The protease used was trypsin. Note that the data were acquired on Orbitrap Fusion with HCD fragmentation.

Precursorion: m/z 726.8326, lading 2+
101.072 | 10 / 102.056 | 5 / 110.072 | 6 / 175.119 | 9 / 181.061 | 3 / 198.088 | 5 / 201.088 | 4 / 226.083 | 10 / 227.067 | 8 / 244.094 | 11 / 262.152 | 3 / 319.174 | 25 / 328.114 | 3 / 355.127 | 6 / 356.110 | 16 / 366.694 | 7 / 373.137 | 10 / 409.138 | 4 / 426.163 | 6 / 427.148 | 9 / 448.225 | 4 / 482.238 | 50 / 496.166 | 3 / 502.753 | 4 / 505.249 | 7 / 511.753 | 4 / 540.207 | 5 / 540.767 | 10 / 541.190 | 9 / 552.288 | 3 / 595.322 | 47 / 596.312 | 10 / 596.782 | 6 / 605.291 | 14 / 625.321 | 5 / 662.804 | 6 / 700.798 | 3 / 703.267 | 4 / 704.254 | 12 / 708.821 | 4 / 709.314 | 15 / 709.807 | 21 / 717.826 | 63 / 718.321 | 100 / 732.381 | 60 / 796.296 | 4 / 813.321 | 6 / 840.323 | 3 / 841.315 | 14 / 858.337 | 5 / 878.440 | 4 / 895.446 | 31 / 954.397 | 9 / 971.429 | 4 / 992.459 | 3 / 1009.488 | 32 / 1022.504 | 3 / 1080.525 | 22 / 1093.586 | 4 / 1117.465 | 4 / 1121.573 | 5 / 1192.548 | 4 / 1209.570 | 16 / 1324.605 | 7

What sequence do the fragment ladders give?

The precursor at m/z 726.8326 with charge 2+ has a neutral mass of 1451.651 Da.

y ions read from the C-terminal end; the starting point is water plus a proton (19.018):
y1 175.119: +156.101 = R
y2 262.152: +87.033 = S
y3 319.174: +57.022 = G
y4 482.238: +163.064 = Y
y5 595.322: +113.084 = L/I
y6 732.381: +137.059 = H
y7 895.446: +163.065 = Y
y8 1009.488: +114.042 = N
y9 1080.525: +71.037 = A
y10 1209.570: +129.045 = E
y11 1324.605: +115.035 = D
Whole peptide (MH+) minus the last y ion: 128.05 = Q

From a start of one proton (1.007), the b ions read from the N-terminal end:
b2 244.094: +243.087 = a gap (could be D + Q, or E + N, or G + W, in either order)
b3 373.137: +129.043 = E
b ion 858.337: +485.200 = residues not identified by this step
b ion 971.429: +113.092 = L/I

Assigned peptide QDEANYHLYGSR, theoretical mass 1451.643 Da. Note that the steps do not separate L from I.

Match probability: 99%
Annotation: 101.072 is a(1), 102.056 is E immonium, 110.072 is H immonium, 175.119 is y(1), 201.088 is internal EA, 226.083 is b(2)-H2O, 227.067 is b(2)-NH3, 244.094 is b(2), 262.152 is y(2), 319.174 is y(3), 355.127 is b(3)-H2O, 356.110 is b(3)-NH3, 366.694 is y(6)^2, 373.137 is b(3), 426.163 is b(4)-H2O, 427.148 is b(4)-NH3, 448.225 is y(7)^2, 482.238 is y(4), 505.249 is y(8)^2, 540.207 is b(5)-H2O, 540.767 is y(9)^2, 541.190 is b(5)-NH3, 595.322 is y(5), 605.291 is y(10)^2, 662.804 is y(11)^2, 703.267 is b(6)-H2O, 704.254 is b(6)-NH3, 717.826 is prec-H2O^2, 718.321 is prec-NH3^2, 732.381 is y(6), 840.323 is b(7)-H2O, 841.315 is b(7)-NH3, 858.337 is b(7), 895.446 is y(7), 954.397 is b(8)-NH3, 971.429 is b(8), 992.459 is y(8)-NH3, 1009.488 is y(8), 1080.525 is y(9), 1117.465 is b(9)-NH3, 1192.548 is y(10)-NH3, 1209.570 is y(10), 1324.605 is y(11)